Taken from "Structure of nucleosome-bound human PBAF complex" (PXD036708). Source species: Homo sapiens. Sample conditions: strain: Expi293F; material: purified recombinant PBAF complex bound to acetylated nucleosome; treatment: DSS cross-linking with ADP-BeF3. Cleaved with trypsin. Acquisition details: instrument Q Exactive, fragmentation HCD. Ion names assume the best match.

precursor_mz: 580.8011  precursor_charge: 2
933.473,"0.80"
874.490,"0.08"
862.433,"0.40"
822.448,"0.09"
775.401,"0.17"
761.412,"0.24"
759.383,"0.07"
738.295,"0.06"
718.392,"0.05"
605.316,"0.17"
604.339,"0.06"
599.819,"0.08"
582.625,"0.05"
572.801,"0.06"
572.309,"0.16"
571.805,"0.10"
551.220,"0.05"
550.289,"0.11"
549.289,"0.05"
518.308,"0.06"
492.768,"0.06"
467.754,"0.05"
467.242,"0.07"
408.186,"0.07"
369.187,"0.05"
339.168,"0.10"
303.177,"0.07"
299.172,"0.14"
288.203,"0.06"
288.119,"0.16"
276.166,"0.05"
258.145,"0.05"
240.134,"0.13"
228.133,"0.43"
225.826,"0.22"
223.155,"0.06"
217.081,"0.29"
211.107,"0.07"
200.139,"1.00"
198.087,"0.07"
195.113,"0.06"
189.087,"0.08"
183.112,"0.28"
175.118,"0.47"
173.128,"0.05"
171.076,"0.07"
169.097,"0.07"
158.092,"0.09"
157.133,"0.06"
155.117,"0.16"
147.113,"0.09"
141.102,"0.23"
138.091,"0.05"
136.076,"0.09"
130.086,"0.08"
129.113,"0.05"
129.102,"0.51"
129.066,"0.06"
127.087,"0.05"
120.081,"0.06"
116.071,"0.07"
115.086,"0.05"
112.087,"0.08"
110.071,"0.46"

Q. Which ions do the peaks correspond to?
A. 175.118 y1 +R | 276.166 y2 +T | 604.339 y5 +SLQ | 775.401 y7 +GN | 862.433 y8 +S | 933.473 y9 +A | 467.242 y9^2 | 228.133 b2 +NI | 299.172 b3 +A | 158.092 y1-17 | 211.107 b2-17 | 200.139 a2 | 571.805 parent-18^2 | 112.087 imm R-17 | 129.113 imm R

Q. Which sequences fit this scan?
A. NIASGNSLQTR
Estimated probability: 99%

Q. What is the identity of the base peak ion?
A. What appears at m/z 200.139 is a2, namely the first 2 residues (NI), charge 1+, minus CO.

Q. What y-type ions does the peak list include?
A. y1, y2, y5, y7, y8 and y9.